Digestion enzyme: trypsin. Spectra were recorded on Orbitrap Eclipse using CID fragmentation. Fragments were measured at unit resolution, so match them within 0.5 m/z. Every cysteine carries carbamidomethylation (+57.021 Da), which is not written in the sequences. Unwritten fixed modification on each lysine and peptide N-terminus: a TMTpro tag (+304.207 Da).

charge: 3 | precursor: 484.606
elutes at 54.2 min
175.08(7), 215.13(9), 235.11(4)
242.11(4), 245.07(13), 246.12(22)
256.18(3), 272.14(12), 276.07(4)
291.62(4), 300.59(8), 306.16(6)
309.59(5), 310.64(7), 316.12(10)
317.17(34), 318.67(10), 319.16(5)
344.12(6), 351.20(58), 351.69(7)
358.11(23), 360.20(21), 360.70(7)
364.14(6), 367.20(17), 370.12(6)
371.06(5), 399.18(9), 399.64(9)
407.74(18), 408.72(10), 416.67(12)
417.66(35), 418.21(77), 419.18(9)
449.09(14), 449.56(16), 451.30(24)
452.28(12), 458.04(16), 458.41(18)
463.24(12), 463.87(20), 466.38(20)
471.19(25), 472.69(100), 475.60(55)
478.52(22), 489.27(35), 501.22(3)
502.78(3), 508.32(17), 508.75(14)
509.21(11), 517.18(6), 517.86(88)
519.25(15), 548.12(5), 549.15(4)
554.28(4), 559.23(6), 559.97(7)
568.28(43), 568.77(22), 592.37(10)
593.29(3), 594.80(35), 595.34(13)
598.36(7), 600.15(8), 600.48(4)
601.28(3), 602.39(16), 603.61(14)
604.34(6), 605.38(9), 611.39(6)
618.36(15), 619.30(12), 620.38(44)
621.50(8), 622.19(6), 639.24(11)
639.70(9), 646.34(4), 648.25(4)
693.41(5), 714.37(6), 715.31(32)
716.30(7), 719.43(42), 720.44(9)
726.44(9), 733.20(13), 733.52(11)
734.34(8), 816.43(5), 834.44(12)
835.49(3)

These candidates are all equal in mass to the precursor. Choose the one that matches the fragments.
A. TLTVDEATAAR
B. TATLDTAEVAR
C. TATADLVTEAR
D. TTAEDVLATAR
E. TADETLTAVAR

A = TLTVDEATAAR. In terms of matched b and y ions, the counts are 15 for A, 3 for B, 2 for C, 4 for D and 6 for E.

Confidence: 99%
What each peak is:
  175.08 y1
  245.07 y5 2+
  246.12 y2
  317.17 y3
  367.20 y7 2+
  416.67 y8 2+
  417.66 b5 2+
  418.21 y4
  419.18 y4 13C
  489.27 y5
  517.86 b7 2+
  519.25 b2
  568.28 b8 2+
  592.37 a3
  594.80 b9-H2O 2+
  602.39 b3-H2O
  618.36 y6
  620.38 b3
  621.50 b3 13C
  639.24 b10 2+
  719.43 b4
  720.44 b4 13C
  816.43 b5-H2O
  834.44 b5
  835.49 b5 13C